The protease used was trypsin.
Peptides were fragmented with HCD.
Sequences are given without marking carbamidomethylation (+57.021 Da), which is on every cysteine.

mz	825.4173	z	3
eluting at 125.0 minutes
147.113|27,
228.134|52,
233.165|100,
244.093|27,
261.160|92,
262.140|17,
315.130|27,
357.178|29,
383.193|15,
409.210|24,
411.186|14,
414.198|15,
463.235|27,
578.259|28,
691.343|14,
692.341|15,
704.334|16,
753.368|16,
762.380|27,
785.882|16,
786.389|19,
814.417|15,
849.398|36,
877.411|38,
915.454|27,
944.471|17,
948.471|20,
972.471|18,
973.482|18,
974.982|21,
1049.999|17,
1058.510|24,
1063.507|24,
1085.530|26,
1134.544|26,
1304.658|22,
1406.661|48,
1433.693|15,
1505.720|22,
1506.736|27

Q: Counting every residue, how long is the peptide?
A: Length: 23 residues.

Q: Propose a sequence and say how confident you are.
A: INEAVYTLHEGIASVDAIDNAMK (0.90)

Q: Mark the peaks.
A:
228.134 → b2
877.411 → y8
357.178 → b3
578.259 → y5
315.130 → internal NEA
463.235 → y4
147.113 → y1
762.380 → y7
1134.544 → y11
1063.507 → y10
1304.658 → y13
786.389 → y15(2+) 13C
785.882 → y15(2+)
414.198 → internal NEAV
1433.693 → y14
691.343 → y6
411.186 → b4-NH3

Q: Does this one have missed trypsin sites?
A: It has none.

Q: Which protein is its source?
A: 3-hydroxybutyryl-CoA dehydrogenase (B9G79_09815, A0A1Z3N8R9, Bdellovibrio bacteriovorus), residues 198 to 220.